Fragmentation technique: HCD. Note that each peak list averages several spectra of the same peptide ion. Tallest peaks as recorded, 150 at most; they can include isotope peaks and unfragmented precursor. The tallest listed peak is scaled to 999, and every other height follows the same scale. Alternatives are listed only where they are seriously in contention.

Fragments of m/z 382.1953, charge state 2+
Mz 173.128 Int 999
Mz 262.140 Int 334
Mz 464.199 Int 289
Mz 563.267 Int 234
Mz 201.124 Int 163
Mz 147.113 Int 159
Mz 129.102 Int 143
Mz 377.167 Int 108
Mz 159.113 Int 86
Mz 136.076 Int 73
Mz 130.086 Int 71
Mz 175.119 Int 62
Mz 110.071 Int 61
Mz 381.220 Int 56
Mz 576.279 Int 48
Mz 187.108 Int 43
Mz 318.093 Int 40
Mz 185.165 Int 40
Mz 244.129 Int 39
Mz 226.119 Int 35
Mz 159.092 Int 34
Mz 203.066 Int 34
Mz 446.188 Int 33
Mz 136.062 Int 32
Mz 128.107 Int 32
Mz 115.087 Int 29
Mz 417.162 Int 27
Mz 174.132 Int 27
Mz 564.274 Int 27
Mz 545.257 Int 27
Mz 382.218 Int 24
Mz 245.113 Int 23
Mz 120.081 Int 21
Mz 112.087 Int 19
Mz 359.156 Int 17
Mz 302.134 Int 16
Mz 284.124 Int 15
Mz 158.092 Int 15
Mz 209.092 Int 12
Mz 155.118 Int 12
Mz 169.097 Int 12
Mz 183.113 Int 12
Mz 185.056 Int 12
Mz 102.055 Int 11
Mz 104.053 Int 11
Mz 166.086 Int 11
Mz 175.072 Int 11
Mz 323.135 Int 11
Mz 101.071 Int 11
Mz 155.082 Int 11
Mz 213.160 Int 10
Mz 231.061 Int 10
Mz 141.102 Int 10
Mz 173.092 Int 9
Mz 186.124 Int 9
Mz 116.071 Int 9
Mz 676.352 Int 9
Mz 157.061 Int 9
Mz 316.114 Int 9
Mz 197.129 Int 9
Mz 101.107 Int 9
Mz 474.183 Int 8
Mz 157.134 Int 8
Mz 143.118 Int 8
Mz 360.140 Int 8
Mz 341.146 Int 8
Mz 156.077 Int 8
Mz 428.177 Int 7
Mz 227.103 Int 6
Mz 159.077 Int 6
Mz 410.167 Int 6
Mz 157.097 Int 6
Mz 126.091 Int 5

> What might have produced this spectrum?
1. SLVSDDK - 99%

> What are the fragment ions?
147.113 (y1), 262.140 (y2), 377.167 (y3), 464.199 (y4), 563.267 (y5), 676.352 (y6), 201.124 (b2), 129.102 (y1-H2O), 130.086 (y1-NH3), 244.129 (y2-H2O), 245.113 (y2-NH3), 359.156 (y3-H2O), 360.140 (y3-NH3), 446.188 (y4-H2O), 545.257 (y5-H2O), 183.113 (b2-H2O), 173.128 (a2), 159.113 (internal VS-CO), 169.097 (internal VS-H2O), 175.072 (internal SD-CO), 185.056 (internal SD-H2O), 185.165 (internal LV-CO), 187.108 (internal VS), 203.066 (internal SD), 213.160 (internal LV), 231.061 (internal DD), 284.124 (internal VSD-H2O), 302.134 (internal VSD), 318.093 (internal SDD), 417.162 (internal VSDD), 101.107 (imm. K), 174.132 (a2 M+1), 564.274 (y5 M+1)

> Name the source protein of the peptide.
PTS system glucose-specific EIIA component (crr, P69783), residues 9 to 15.

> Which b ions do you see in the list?
b2.